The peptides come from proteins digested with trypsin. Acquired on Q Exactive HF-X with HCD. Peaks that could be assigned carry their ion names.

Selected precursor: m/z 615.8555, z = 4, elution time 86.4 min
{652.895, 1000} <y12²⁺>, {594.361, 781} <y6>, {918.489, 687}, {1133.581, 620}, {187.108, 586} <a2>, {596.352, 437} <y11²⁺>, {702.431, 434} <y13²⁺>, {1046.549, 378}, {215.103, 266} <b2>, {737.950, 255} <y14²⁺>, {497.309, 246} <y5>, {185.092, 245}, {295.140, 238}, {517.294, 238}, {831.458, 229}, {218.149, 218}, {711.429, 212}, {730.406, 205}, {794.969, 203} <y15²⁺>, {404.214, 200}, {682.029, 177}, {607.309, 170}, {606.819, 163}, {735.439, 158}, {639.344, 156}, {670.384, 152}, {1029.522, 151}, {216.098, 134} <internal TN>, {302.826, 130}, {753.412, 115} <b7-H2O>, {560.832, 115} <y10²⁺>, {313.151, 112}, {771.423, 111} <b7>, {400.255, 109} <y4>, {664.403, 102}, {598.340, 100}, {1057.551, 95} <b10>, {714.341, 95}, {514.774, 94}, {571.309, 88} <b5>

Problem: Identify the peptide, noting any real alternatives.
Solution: DVLKDVTTNAVLAWRAIPPPGVK
Assignment confidence: 99%

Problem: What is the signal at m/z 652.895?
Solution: m/z 652.895, ion y12²⁺, the last 12 residues (LAWRAIPPPGVK), charge 2+.

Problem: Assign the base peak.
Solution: Assignment for m/z 652.895: y12²⁺, i.e. the last 12 residues (LAWRAIPPPGVK), charge 2+.

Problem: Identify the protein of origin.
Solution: BC005685 protein (BC005685, Q99J11), residues 202 to 224.

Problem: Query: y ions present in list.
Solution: y4, y5, y6, y10, y11, y12, y13, y14 and y15.